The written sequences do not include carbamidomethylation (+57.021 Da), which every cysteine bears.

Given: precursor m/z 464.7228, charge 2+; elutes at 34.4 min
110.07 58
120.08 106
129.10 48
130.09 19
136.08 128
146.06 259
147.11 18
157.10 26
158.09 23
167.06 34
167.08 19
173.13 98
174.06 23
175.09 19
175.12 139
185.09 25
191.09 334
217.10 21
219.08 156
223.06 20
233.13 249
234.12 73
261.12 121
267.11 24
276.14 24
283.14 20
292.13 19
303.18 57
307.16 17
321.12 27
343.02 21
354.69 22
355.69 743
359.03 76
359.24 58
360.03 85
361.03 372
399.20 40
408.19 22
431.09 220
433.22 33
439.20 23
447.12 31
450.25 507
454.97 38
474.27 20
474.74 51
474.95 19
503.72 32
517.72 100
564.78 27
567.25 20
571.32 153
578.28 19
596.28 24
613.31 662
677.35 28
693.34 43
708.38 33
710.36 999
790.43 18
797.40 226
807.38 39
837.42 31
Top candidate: MSPYFQR
Confidence in the match: 99%
Mods: none
Chemical formula: C42H61N11O11S
Matched intensity: 67%
Bond coverage: 6 of 6
Source protein: Cystathionine gamma-lyase (CTH, P32929)
Residues: 191-197
Taxon: Homo sapiens
Neutral mass: 927.431 Da
Stretches of unproven order: none
What each peak is: 120.08 imm F, 136.08 imm Y, 157.10 int. SP-28, 158.09 y1-17, 167.08 int. SP-18, 175.12 y1, 185.09 int. SP, 191.09 a2, 219.08 b2, 233.13 int. PY-28, 261.12 int. PY, 276.14 int. FQ, 303.18 y2, 307.16 y4^2, 355.69 y5^2, 399.20 y6^2, 408.19 int. PYF, 433.22 y3-17, 439.20 int. YFQ, 450.25 y3, 596.28 y4-17, 613.31 y4, 693.34 y5-17, 710.36 y5, 797.40 y6

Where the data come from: Sample source (organism): Homo sapiens. MS/MS fragmentation: HCD.